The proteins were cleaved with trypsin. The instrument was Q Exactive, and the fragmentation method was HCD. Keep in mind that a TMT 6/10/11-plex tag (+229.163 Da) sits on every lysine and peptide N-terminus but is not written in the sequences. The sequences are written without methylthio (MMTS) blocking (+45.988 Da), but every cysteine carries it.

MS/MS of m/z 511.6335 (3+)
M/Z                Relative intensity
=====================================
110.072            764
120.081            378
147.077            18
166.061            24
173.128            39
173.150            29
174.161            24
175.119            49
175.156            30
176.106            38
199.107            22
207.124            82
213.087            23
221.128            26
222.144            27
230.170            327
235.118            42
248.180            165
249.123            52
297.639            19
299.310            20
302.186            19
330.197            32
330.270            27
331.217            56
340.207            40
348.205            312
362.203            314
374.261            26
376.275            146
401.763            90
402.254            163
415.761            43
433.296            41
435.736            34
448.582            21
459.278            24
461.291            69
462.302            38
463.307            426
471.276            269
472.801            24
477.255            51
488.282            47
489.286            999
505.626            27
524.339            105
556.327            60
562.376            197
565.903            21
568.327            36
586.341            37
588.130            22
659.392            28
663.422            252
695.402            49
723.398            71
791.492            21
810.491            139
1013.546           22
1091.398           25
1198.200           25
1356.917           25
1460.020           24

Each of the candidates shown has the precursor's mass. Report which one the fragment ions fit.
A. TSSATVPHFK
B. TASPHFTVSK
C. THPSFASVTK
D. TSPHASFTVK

B: TASPHFTVSK. b and y ions matched in the spectrum: 2 for A, 12 for B, 4 for C and 5 for D.

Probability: 99%
Fragment ions:
110.072: H immonium
120.081: F immonium
207.124: int(PH-CO)
221.128: int(FT-CO)
230.170: cleaved tag
235.118: int(PH)
249.123: int(FT)
331.217: b1
362.203: b5^2
374.261: a2
376.275: y1
402.254: b2
435.736: b6^2
461.291: a3
463.307: y2
471.276: b3-H2O
477.255: b7-H2O^2
489.286: b3
505.626: precursor-H2O^3
562.376: y3
568.327: b4-H2O
586.341: b4
663.422: y4
695.402: a5
723.398: b5
810.491: y5